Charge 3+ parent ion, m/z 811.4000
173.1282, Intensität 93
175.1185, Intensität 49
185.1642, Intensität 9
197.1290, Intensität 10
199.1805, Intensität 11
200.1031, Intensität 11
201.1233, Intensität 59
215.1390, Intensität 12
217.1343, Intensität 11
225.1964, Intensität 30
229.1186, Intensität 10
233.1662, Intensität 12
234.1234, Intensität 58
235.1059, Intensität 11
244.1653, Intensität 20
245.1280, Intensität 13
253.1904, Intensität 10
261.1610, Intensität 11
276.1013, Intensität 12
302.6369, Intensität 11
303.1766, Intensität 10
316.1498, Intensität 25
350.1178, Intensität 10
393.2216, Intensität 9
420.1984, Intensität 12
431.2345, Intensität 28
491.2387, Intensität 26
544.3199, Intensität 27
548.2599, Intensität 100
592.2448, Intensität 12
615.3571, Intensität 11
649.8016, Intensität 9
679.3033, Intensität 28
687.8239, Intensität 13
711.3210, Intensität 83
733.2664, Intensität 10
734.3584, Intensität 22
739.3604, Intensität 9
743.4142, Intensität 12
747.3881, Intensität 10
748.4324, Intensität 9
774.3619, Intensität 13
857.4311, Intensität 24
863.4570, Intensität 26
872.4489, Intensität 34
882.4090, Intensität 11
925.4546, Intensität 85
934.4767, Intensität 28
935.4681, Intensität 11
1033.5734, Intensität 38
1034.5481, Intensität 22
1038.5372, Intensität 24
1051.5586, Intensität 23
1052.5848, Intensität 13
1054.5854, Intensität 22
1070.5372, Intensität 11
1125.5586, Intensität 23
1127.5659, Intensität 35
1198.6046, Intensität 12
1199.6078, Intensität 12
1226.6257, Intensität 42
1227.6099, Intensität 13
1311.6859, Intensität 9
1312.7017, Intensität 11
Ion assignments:
173.1282,a2
175.1185,y1
197.1290,internal-IT-H2O
201.1233,b2
215.1390,internal-IT
235.1059,internal-FS
316.1498,b3
420.1984,y3
491.2387,y4
548.2599,y5
711.3210,y6
774.3619,b7-H2O
925.4546,y8
1038.5372,y9
1226.6257,y11
Potential peptides:
  TVDFSEIGEQVTSLITYGAMNR via the M+1 peak | 0.90
Share of listed intensity explained: 43%; Bond coverage: 10 of 21; Source protein: Sterile alpha motif domain-containing protein 9 (SAMD9, Q5K651); Organism: Homo sapiens
Probably co-isolated: KAEALAQISAAFEDLEQALQQR, 3+, precursor 810.76. Ions: y2 303.1766, y3 431.2345, y4 544.3199, y5 615.3571, y6 743.4142, b11 1054.5854

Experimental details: The sample analysed here came from Homo sapiens. Conditions of this sample: strain: OVISE; material: cultured cells; genotype: ARID1A mutant with tet-inducible wild-type ARID1A; treatment: doxycycline (ARID1A induction); dose: 1 µg/ml; time: 96 h; medium: RPMI 1640 with 10% fetal calf serum. Digest: trypsin. Fragmentation technique: HCD.